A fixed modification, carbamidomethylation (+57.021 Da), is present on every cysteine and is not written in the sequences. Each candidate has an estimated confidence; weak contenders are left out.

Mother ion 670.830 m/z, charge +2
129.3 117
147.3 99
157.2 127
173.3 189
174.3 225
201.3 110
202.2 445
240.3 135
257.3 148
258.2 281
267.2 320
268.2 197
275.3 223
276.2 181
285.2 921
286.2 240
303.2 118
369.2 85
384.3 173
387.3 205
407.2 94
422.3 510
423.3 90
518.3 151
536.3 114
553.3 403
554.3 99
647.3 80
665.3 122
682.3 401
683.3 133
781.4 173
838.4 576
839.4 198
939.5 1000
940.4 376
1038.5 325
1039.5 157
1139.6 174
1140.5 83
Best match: NSTVTGVEMFQK
ID confidence: very strong, 99%
Modified residues: none; Theoretical neutral mass: 1339.6442 Da; Explained intensity: 75%; Cleavages seen: 10 of 11; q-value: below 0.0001; Source protein: Elongation factor Tu (tuf, Q118Z2); Residues: 263-274; Organism: Trichodesmium erythraeum; Residues the ladder does not order: N1-S2
Peaks accounted for: y1 +K at 147.3, y2 +Q at 275.3, y3 +F at 422.3, y4 +M at 553.3, y5 +E at 682.3, y6 +V at 781.4, y7 +G at 838.4, y8 +T at 939.5, y9 +V at 1038.5, y10 +T at 1139.6, b2 +NS at 202.2, b3 +T at 303.2, y2-H2O at 257.3, y2-NH3 at 258.2, y4-NH3 at 536.3, y5-NH3 at 665.3, b3-H2O at 285.2, b4-H2O at 384.3, y3 isotope at 423.3, y4 isotope at 554.3, y5 isotope at 683.3, y7 isotope at 839.4, y8 isotope at 940.4, y9 isotope at 1039.5, y10 isotope at 1140.5

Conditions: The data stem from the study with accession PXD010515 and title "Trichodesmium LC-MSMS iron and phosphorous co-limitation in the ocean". The sample was prepared from Trichodesmium erythraeum IMS101. Sample conditions: strain: IMS101. The peptides come from proteins digested with trypsin. Recorded on Orbitrap Fusion. Fragment tolerance: 0.5 m/z.